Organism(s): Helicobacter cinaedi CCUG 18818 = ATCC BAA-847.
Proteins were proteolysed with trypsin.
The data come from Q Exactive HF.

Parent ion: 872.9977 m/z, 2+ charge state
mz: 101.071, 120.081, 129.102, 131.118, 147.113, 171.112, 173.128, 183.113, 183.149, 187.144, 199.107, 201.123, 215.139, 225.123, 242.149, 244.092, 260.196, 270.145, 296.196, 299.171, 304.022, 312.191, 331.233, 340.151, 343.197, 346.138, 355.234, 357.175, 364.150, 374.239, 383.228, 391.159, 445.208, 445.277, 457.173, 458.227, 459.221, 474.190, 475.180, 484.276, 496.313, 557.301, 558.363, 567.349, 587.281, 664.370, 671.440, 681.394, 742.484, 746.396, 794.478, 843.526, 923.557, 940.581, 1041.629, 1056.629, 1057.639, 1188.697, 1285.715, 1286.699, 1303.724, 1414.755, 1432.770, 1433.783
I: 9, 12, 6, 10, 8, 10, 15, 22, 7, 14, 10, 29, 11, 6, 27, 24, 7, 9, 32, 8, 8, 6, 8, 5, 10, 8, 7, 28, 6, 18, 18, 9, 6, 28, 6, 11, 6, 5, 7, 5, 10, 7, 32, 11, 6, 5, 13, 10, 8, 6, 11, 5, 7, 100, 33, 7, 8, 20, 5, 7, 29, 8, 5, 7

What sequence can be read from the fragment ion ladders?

The precursor sits at m/z 872.9977 with charge 2+, so the neutral mass is 1743.981 Da.

y ladder (C-terminus first), start = water + proton (19.018):
y1 147.113: +128.095 = K
y2 260.196: +113.083 = L/I
y3 374.239: +114.043 = N
y4 445.277: +71.038 = A
y5 558.363: +113.086 = L/I
y6 671.440: +113.077 = L/I
y7 742.484: +71.044 = A
y8 843.526: +101.042 = T
y9 940.581: +97.055 = P
y10 1041.629: +101.048 = T
y11 1188.697: +147.068 = F
y12 1303.724: +115.027 = D
Beyond the last y ion, up to the whole peptide (MH+): 441.26 = a gap of unknown composition

These steps get as far as {441.26}DFTPTALLANLK, leaving the gaps open. Mass does not tell L from I, so L stands for either.

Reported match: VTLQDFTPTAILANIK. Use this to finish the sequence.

441.26 Da is VTLQ, whose residues add up to 441.259.
Whole peptide: calculated 1743.977 Da, measured 1743.981.

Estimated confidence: 99%
Peak identities: 147.113 -> y1+, 260.196 -> y2+, 374.239 -> y3+, 445.277 -> y4+, 558.363 -> y5+, 671.440 -> y6+, 742.484 -> y7+, 843.526 -> y8+, 940.581 -> y9+, 1041.629 -> y10+, 1188.697 -> y11+, 1303.724 -> y12+, 201.123 -> b2+, 129.102 -> y1-H2O+, 923.557 -> y9-NH3+, 1285.715 -> y12-H2O+, 1286.699 -> y12-NH3+, 1414.755 -> y13-NH3+, 183.113 -> b2-H2O+, 296.196 -> b3-H2O+, 173.128 -> a2+, 171.112 -> internal TP-CO, 187.144 -> internal TL-CO, 199.107 -> internal TP, 215.139 -> internal TL, 242.149 -> internal LQ, 244.092 -> internal QD, 270.145 -> internal PTA, 299.171 -> internal LAN, 343.197 -> internal TLQ, 346.138 -> internal DFT-H2O, 357.175 -> internal LQD, 364.150 -> internal DFT, 383.228 -> internal PTAI, 391.159 -> internal QDF, 458.227 -> internal TLQD, 496.313 -> internal PTAIL, 567.349 -> internal PTAILA, 101.071 -> immonium Q, 120.081 -> immonium F